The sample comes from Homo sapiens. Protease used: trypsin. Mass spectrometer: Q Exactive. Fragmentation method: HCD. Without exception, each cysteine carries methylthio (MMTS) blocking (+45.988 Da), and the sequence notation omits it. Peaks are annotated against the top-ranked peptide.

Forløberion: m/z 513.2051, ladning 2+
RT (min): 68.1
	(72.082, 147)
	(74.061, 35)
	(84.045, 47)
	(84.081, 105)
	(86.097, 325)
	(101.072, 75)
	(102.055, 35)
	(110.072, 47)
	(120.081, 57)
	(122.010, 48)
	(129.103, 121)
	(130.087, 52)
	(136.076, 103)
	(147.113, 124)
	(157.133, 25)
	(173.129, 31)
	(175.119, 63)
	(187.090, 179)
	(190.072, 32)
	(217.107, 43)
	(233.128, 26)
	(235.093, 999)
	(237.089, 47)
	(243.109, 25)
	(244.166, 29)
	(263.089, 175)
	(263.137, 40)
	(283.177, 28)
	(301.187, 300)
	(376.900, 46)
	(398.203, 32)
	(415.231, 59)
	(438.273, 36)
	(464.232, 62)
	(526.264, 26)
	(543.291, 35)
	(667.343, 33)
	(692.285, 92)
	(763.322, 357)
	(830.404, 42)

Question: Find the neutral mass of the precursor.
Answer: 1024.396 Da, calculated as (m/z − 1.00728) × 2.

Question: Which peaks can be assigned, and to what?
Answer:
84.05: Q-NH3 immonium
84.08: K-NH3 immonium
86.10: L/I immonium
101.07: Q immonium
122.01: a1
129.10: y1-H2O
130.09: y1-NH3
147.11: y1
235.09: a2
243.11: int. QN
263.09: b2
283.18: y3-H2O
301.19: y3
398.20: y4-NH3
415.23: y4
526.26: y5-NH3
543.29: y5
692.29: y6
763.32: y7

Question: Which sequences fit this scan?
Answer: CIACQNPGK 99%